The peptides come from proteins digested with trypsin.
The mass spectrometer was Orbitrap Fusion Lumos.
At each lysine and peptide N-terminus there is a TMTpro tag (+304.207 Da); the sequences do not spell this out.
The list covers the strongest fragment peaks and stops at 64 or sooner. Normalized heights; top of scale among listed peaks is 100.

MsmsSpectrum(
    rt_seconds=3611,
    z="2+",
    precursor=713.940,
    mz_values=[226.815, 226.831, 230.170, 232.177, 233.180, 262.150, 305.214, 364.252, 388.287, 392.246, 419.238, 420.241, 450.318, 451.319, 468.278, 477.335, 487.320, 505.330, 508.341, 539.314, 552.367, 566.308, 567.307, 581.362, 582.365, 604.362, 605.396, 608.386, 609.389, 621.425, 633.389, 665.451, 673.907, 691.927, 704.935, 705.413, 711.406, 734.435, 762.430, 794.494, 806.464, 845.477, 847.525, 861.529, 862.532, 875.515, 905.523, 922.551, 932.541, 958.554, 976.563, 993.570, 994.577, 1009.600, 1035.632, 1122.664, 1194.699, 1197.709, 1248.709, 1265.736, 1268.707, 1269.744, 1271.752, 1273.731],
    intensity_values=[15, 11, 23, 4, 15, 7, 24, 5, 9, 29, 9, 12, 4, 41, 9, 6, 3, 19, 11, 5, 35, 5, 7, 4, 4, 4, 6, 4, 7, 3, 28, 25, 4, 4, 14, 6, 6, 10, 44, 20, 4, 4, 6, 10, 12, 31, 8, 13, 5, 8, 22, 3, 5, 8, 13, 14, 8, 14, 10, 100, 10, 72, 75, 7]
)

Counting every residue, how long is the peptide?
It has 7 residues.

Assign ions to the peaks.
y1 +K at 451.32 | y2 +T at 552.37 | y3 +L at 665.45 | y4 +E at 794.49 | y5 +Q at 922.55 | y6 +L at 1035.63 | b1 +S at 392.25 | b2 +L at 505.33 | b3 +Q at 633.39 | b4 +E at 762.43 | b5 +L at 875.52 | b6 +T at 976.56 | y5-NH3 at 905.52 | b2-H2O at 487.32 | b6-H2O at 958.55 | a1 at 364.25 | a2 at 477.34 | a3 at 605.40 | a4 at 734.44 | a5 at 847.53 | parent-H2O++ at 704.94 | cleaved tag at 305.21

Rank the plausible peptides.
SLQELTK
Estimated confidence: confident

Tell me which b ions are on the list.
b1, b2, b3, b4, b5 and b6.

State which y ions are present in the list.
y1, y2, y3, y4, y5 and y6.

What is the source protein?
General secretory pathway protein K (Bd1587, Q6MMN9), residues 133 to 139.

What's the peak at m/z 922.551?
Peak at m/z 922.551, assigned y5: the last 5 residues (QELTK), charge 1+.